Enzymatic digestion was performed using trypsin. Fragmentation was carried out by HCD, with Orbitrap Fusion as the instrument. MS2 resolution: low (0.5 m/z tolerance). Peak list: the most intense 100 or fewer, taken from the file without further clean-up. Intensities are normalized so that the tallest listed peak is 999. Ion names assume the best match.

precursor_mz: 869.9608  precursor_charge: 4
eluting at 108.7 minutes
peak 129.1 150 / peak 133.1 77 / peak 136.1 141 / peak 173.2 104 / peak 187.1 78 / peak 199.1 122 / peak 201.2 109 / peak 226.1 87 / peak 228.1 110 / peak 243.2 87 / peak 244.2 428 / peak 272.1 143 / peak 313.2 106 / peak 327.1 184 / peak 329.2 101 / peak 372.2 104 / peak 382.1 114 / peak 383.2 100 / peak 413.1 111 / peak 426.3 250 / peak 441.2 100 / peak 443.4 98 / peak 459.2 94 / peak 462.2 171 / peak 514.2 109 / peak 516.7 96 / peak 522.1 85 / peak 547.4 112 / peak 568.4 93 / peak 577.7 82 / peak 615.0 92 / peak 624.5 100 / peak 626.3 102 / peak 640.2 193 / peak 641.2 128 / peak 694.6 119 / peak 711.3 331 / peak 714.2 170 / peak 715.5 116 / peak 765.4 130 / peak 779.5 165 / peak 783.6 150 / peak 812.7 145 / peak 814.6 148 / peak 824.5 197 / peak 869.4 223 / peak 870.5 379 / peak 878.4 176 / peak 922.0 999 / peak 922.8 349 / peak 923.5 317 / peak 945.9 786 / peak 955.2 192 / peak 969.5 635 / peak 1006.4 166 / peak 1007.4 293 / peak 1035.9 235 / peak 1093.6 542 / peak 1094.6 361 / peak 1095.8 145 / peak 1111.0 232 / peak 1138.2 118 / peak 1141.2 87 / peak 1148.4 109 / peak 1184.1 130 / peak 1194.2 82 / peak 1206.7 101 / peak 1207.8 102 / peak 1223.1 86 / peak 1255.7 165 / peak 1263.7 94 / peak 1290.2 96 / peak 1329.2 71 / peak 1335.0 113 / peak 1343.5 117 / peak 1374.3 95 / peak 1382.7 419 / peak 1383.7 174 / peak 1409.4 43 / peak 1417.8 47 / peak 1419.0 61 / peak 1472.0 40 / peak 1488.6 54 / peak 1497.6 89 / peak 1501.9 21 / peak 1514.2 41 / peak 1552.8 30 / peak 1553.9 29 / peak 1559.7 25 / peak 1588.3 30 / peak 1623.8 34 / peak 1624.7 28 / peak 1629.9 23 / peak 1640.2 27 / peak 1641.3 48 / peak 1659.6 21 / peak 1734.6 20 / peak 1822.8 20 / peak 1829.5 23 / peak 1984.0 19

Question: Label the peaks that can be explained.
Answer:
mz,ion
226.1,b3-H2O
244.2,b3
372.2,b4
441.2,b5-H2O
459.2,b5
462.2,y8^2+
547.4,y10^2+
626.3,b7-NH3
640.2,y5
711.3,y6
714.2,b8 or b16^2+
765.4,y21^3+
812.7,y23^3+ or y15^2+
824.5,y7
922.0,y27^3+
923.5,y8
945.9,y28^3+
969.5,y29^3+
1035.9,y31^3+
1093.6,y10
1094.6,y10 iso1
1138.2,y21-H2O^2+
1206.7,y11
1290.2,y25^2+
1382.7,y27^2+
1417.8,y28^2+
1419.0,b30^2+
1552.8,y14
1553.9,y14 iso1
1623.8,y15
1624.7,y15 iso1

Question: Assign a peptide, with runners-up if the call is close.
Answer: SGVQSIAAPSGSAADKVVIDACNELGIVLAHTNLR
Estimated probability: 99%

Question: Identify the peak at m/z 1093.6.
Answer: The ion y10 gives the peak at m/z 1093.6; it corresponds to the last 10 residues (GIVLAHTNLR), charge 1+.